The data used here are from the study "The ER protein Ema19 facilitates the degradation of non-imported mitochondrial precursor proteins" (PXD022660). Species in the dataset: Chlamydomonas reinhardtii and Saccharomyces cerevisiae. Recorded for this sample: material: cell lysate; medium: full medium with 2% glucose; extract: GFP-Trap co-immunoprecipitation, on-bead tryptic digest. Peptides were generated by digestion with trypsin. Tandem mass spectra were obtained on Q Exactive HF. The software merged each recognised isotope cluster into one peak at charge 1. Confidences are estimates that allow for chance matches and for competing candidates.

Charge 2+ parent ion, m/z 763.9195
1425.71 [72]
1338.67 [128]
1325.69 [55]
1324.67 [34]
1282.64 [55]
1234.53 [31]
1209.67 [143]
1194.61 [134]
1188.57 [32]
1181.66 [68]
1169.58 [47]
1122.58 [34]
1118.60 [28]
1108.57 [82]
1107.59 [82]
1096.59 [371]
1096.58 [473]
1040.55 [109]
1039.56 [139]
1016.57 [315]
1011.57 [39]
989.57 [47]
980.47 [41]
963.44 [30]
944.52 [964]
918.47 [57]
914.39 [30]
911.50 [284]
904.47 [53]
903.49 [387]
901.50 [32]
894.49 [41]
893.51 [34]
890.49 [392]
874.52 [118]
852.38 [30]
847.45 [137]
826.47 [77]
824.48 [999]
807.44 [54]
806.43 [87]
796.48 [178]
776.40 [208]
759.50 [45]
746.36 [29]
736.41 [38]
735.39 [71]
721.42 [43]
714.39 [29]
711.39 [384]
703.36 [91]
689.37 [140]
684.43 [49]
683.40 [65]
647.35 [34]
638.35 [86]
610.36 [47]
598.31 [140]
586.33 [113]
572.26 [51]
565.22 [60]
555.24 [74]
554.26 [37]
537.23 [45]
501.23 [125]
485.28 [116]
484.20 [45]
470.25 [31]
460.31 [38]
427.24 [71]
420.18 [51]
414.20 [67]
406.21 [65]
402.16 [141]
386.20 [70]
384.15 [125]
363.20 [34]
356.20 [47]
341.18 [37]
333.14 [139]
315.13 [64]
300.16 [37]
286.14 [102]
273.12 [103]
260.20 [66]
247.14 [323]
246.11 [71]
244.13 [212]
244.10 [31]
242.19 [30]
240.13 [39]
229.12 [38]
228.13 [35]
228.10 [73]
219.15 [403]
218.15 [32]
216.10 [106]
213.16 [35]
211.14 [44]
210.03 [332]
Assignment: RQAAGNLISQGIDAL
Chance of being right: 99%
Modifications: none
Formula: C64H111N21O22
Theoretical neutral mass: 1525.8213 Da
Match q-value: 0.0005
Protein: ATP-dependent 6-phosphofructokinase subunit alpha (PFK1, P16861)
Location: 289-303
Precursor neutral mass: 1525.824 Da
Order taken from the database: R1-A3, G5-N6, D13-L15
Fragment matches: 703.36: y7, 356.20: b3, 427.24: b4, 598.31: b6, 711.39: b7, 824.48: b8, 911.50: b9, 1039.56: b10, 1096.58: b11, 1209.67: b12, 300.16: y3-H2O, 470.25: y5-H2O, 807.44: b8-NH3, 893.51: b9-H2O, 894.49: b9-NH3, 689.37: b14-H2O++, 1011.57: a10, 1181.66: a12, 273.12: int SQG, 286.14: int GID, 386.20: int ISQG, 414.20: int QGID